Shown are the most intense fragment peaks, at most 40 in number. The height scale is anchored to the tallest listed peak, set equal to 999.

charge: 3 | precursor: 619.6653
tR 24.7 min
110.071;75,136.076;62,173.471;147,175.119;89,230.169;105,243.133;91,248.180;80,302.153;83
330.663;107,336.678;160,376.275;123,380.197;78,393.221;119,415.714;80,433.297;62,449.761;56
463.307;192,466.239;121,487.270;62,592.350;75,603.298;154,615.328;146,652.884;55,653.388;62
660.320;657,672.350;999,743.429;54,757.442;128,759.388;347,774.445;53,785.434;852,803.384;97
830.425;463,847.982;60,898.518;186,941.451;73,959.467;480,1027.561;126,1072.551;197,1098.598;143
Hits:
1. [TMT6plex]-EAGQGLLEAVGH[Carbamidomethyl]YAR, probability 30%
Observed mass: 1855.974 Da
Peak assignments:
110.071;75 "immonium H",136.076;62 "immonium Y",173.471;147 "unknown",175.119;89 "y1",230.169;105 "whole tag",243.133;91 "internal LE",248.180;80 "unknown",302.153;83 "y4^2+"
330.663;107 "y5^2+",336.678;160 "unknown",376.275;123 "unknown",380.197;78 "y6^2+",393.221;119 "unknown",415.714;80 "y7^2+",433.297;62 "unknown",449.761;56 "unknown"
463.307;192 "unknown",466.239;121 "unknown",487.270;62 "b3",592.350;75 "unknown",603.298;154 "y4",615.328;146 "b4",652.884;55 "unknown",653.388;62 "unknown"
660.320;657 "y5",672.350;999 "b5",743.429;54 "unknown",757.442;128 "a6",759.388;347 "y6",774.445;53 "unknown",785.434;852 "b6",803.384;97 "unknown"
830.425;463 "y7",847.982;60 "unknown",898.518;186 "b7",941.451;73 "y8-H2O",959.467;480 "y8",1027.561;126 "b8",1072.551;197 "y9",1098.598;143 "b9"

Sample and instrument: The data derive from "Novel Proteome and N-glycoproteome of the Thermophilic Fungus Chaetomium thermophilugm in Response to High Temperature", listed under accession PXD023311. Material from Thermochaetoides thermophila was analysed. Experimental condition: strain: CGMCC 3.17990; material: mycelium; medium: CCM medium; time: 3 days growth; temperature: 30, 50 and 55 °C mixed in one TMT set; fraction: 6. Protease: trypsin. Spectra from Q Exactive Plus, fragmentation method HCD.